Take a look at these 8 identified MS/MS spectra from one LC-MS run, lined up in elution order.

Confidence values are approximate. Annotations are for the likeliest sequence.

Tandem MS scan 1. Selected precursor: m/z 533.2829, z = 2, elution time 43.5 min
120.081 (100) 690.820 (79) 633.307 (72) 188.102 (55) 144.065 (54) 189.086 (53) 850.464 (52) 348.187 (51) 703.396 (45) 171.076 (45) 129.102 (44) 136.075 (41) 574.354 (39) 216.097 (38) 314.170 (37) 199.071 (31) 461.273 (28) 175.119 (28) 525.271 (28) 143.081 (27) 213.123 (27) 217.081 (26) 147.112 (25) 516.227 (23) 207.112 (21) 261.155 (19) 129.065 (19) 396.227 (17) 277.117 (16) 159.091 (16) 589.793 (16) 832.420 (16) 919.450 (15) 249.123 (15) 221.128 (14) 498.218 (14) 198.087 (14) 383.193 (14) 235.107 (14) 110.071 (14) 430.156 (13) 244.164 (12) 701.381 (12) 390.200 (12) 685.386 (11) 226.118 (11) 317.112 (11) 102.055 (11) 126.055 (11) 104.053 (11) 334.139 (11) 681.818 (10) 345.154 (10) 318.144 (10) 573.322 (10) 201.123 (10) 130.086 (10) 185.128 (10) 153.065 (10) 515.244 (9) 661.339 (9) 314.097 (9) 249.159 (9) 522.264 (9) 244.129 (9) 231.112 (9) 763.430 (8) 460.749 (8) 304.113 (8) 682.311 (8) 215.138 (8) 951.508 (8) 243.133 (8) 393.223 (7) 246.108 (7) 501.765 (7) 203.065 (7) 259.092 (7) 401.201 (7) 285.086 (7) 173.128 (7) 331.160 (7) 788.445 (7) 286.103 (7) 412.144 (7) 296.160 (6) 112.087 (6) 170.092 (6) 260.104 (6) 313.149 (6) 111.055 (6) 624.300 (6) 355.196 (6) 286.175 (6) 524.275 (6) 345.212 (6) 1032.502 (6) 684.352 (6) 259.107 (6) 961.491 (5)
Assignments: 102.06 immonium E, 120.08 immonium F, 129.10 y1-H2O, 130.09 y1-NH3, 147.11 y1, 188.10 a2, 198.09 b2-H2O, 199.07 b2-NH3, 216.10 b2, 244.13 y2-NH3, 261.16 y2, 331.16 y3-NH3, 345.15 b3-H2O, 348.19 y3, 390.20 int(FEL), 461.27 y4, 524.28 precursor-H2O++, 574.35 y5, 685.39 y6-H2O, 703.40 y6, 850.46 y7, 919.45 b8, 951.51 y8
Suggested sequence: NTFELLSNK
Probability: 99%
Next best: none found

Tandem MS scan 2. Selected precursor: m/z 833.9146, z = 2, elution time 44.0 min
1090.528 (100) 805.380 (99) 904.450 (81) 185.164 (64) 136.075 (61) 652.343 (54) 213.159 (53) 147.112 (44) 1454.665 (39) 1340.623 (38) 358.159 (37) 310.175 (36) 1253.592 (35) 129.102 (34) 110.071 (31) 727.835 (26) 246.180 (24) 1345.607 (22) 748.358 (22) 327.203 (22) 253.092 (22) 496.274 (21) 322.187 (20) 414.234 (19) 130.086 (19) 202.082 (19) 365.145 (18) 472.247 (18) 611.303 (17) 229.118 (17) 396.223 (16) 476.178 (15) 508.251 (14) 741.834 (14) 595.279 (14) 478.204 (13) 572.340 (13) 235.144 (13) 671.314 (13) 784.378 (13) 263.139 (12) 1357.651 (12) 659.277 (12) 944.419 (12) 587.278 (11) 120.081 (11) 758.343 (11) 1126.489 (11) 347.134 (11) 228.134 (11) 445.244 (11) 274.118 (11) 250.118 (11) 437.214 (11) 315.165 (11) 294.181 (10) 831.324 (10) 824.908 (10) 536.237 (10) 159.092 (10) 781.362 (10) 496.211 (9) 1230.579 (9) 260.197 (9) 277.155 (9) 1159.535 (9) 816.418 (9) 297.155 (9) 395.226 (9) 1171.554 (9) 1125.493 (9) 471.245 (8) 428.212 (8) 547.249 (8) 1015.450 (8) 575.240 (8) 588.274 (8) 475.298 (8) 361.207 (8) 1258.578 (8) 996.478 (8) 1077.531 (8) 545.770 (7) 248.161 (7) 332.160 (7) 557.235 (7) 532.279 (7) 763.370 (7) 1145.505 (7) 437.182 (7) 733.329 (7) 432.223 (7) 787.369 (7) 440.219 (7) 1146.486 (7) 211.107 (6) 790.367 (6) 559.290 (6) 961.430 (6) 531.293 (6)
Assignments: 110.07 immonium H, 129.10 y1-H2O, 130.09 y1-NH3, 136.08 immonium Y, 147.11 y1, 159.09 immonium W, 185.16 a2, 202.08 int(NS), 213.16 b2, 228.13 int(LN), 235.14 int(VY-CO), 253.09 int(HD), 263.14 int(VY), 297.16 int(LNS-H2O), 310.18 y2, 315.17 int(LNS), 327.20 b3, 347.13 int(NSY-H2O), 365.15 int(NSY), 396.22 b4-H2O, 414.23 b4, 437.18 int(SYW), 496.27 y4, 545.77 y9++, 559.29 b5-H2O, 611.30 y5, 727.84 y12++, 748.36 y6, 763.37 b6, 784.38 y13++, 787.37 y7-H2O, 805.38 y7, 824.91 precursor-H2O++, 904.45 y8, 1090.53 y9, 1171.55 b10, 1230.58 a11, 1253.59 y10, 1258.58 b11, 1340.62 y11, 1357.65 b12, 1454.67 y12
Suggested sequence: VLNSYWVGHDSVYK
Probability: 99%
Next best: none found

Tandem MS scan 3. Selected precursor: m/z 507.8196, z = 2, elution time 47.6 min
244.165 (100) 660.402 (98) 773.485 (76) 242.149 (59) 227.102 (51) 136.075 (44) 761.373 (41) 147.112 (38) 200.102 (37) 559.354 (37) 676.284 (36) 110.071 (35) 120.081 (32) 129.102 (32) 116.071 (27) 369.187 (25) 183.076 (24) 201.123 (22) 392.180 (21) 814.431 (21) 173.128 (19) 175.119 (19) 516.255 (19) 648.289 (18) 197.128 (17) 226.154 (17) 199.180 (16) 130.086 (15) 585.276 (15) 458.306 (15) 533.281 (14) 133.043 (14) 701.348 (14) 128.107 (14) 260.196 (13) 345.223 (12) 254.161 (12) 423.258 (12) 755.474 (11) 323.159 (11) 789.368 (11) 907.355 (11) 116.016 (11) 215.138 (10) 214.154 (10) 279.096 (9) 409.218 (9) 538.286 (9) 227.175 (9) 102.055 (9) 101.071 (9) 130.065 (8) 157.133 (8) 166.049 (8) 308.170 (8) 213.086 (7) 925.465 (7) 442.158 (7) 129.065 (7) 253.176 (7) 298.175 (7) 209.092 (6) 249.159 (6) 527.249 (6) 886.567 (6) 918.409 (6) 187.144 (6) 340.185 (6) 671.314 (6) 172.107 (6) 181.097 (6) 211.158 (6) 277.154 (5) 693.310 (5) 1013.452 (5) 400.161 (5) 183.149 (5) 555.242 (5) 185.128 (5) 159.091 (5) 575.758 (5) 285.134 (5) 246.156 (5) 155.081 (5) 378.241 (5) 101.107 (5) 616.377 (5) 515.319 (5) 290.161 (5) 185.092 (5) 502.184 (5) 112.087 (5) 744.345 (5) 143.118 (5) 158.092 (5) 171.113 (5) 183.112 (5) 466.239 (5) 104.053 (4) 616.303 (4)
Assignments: 101.07 a2, 112.09 immonium R-NH3, 129.07 b2, 158.09 y1-NH3, 175.12 y1, 214.15 a3, 242.15 b3, 246.16 y2, 345.22 y3, 378.24 y7-H2O++, 458.31 y4, 559.35 y5, 660.40 y6, 755.47 y7-H2O, 773.49 y7, 886.57 y8
Suggested sequence: GAILTTIVAR
Probability: 99%
Next best: none found

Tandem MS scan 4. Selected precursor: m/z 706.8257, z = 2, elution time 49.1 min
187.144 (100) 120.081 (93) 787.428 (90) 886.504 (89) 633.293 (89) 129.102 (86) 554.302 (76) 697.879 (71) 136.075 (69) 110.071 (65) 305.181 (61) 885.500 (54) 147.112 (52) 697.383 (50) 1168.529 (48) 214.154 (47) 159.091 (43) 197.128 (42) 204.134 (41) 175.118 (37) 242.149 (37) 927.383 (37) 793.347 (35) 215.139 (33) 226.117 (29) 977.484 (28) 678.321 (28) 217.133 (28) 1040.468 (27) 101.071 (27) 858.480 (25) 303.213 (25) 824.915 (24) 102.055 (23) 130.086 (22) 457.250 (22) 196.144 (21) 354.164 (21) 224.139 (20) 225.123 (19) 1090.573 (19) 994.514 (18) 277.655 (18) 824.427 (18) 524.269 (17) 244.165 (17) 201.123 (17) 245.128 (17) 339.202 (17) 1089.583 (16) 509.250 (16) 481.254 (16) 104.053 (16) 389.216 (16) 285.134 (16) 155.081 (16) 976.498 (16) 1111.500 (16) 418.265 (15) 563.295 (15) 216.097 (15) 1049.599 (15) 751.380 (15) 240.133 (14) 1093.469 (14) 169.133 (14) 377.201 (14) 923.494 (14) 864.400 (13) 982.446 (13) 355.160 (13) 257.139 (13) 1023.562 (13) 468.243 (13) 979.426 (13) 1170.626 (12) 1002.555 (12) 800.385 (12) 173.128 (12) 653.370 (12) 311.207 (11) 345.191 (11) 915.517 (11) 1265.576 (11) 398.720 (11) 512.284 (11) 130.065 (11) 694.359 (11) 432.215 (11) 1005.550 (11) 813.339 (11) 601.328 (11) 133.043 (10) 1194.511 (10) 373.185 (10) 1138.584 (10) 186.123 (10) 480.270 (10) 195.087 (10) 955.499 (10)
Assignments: 102.06 immonium E, 120.08 immonium F, 129.10 y1-H2O, 130.09 y1-NH3, 133.04 immonium C(cam), 147.11 y1, 217.13 a2, 245.13 b2, 345.19 a4, 373.19 b4, 377.20 y3, 524.27 y4, 633.29 y11++, 813.34 y6, 927.38 y7, 1040.47 y8, 1111.50 y9, 1168.53 y10, 1265.58 y11
Suggested sequence: FPGALNC(cam)EFTEK
Probability: 90%
Next best: none found
Probable co-eluting peptide: QLFHPEQLITGK/2 at m/z 705.89, with 204.13 y2, 242.15 b2, 305.18 y3, 389.22 b3, 418.27 y4, 885.50 y8

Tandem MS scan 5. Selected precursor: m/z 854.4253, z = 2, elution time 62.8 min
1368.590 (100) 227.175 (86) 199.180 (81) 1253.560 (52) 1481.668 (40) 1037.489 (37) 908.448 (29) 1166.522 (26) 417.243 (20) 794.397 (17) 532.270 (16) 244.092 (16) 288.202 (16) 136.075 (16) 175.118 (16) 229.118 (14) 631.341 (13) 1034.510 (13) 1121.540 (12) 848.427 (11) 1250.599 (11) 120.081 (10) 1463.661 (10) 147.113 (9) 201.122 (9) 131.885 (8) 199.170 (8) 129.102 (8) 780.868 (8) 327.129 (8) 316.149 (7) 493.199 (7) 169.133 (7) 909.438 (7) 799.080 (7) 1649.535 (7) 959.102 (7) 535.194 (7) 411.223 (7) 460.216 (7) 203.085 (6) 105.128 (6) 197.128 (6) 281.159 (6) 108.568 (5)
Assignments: 136.08 immonium Y, 175.12 y1, 199.18 a2, 201.12 int(ID-CO), 227.18 b2, 229.12 int(ID), 244.09 int(EN), 288.20 y2, 316.15 int(IDS), 417.24 y3, 532.27 y4, 631.34 y5, 794.40 y6, 908.45 y7, 1037.49 y8, 1166.52 y9, 1253.56 y10, 1368.59 y11, 1463.66 y12-H2O, 1481.67 y12
Suggested sequence: ILIDSEENYVDELR
Probability: 99%
Next best: none found

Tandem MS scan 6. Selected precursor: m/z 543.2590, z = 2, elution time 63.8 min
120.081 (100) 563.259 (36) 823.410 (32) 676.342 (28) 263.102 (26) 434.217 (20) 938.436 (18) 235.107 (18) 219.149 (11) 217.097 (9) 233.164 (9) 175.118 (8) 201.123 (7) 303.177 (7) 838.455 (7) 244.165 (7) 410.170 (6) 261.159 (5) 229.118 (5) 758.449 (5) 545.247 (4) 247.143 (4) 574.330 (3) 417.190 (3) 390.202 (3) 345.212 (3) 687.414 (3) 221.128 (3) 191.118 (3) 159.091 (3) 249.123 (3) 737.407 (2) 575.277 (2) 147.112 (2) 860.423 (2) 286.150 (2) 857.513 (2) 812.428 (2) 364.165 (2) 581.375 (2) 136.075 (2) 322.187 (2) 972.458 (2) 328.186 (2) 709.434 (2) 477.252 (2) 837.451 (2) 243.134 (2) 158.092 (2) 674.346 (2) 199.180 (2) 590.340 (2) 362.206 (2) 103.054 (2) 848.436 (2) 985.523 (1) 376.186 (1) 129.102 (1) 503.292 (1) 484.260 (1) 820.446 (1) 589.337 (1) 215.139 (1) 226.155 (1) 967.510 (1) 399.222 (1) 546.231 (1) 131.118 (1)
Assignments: 120.08 immonium F, 158.09 y1-NH3, 175.12 y1, 215.14 int(LE-CO), 233.16 int(FL-CO), 235.11 a2, 243.13 int(LE), 261.16 int(FL), 263.10 b2, 286.15 y3-NH3, 303.18 y3, 376.19 int(DFL), 390.20 int(FLE), 410.17 b3, 417.19 y4-NH3, 434.22 y4, 545.25 y5-H2O, 546.23 y5-NH3, 563.26 y5, 676.34 y6, 823.41 y7, 938.44 y8
Suggested sequence: FDFLEMGAR
Probability: 99%
Next best: none found

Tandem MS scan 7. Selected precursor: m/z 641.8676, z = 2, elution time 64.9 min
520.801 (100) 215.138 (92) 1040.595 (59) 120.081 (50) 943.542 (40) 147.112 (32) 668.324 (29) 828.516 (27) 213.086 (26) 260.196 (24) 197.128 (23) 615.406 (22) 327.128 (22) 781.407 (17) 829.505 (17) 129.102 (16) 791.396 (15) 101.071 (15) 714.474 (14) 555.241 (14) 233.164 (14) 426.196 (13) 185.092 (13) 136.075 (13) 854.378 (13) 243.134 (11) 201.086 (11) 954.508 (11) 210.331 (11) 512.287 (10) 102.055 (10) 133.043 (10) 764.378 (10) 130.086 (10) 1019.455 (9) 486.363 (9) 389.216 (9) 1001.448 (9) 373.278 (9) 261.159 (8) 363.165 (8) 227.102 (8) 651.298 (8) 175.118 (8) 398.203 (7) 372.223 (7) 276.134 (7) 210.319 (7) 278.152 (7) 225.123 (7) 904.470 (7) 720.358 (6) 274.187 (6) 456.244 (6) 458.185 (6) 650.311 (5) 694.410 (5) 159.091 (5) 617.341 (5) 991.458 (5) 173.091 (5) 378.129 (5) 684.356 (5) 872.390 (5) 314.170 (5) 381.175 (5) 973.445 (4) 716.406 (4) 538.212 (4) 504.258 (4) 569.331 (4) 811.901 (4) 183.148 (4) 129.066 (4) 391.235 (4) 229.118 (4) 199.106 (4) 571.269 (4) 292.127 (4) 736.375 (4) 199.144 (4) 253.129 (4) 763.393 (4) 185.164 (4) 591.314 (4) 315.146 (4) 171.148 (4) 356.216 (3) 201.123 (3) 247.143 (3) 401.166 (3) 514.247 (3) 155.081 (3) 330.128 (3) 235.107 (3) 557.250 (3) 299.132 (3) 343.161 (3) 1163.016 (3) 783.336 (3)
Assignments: 102.06 a1, 129.10 y1-H2O, 130.09 y1-NH3, 147.11 y1, 185.09 int(PD-CO), 201.12 int(VE-CO), 213.09 int(PD), 215.14 a2, 225.12 b2-H2O, 229.12 int(VE), 243.13 b2, 260.20 y2, 327.13 int(PDN), 343.16 int(NVE), 356.22 int(ELI), 373.28 y3, 426.20 int(PDNV), 456.24 int(NVEL), 458.19 int(DNVE), 486.36 y4, 512.29 y9-NH3++, 520.80 y9++, 555.24 int(PDNVE), 615.41 y5, 650.31 b6-H2O, 651.30 b6-NH3, 668.32 b6, 714.47 y6, 828.52 y7, 943.54 y8, 1040.60 y9
Suggested sequence: ELPDNVELILK
Probability: 99%
Next best: none found

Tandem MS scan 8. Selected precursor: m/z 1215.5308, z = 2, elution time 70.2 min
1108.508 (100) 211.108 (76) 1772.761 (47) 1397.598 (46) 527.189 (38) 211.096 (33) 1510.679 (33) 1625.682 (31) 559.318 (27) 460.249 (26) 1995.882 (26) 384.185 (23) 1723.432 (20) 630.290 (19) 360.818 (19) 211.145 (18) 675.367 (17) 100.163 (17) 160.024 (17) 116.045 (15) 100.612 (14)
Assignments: 460.25 y4, 527.19 b5-H2O, 559.32 y5, 1108.51 y9, 1397.60 y12, 1510.68 y13, 1625.68 y14, 1772.76 y15
Suggested sequence: ETGPC(cam)LFDLSSDPC(cam)EYVNQAK
Probability: 90%
Next best: none found

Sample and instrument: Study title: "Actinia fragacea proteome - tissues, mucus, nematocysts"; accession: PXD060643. This sample is of Actinia fragacea origin. Sample details: material: nematocysts; extract: SDT buffer protein extract, trypsin digest. enzyme=trypsin. The measurements were made on Q Exactive HF.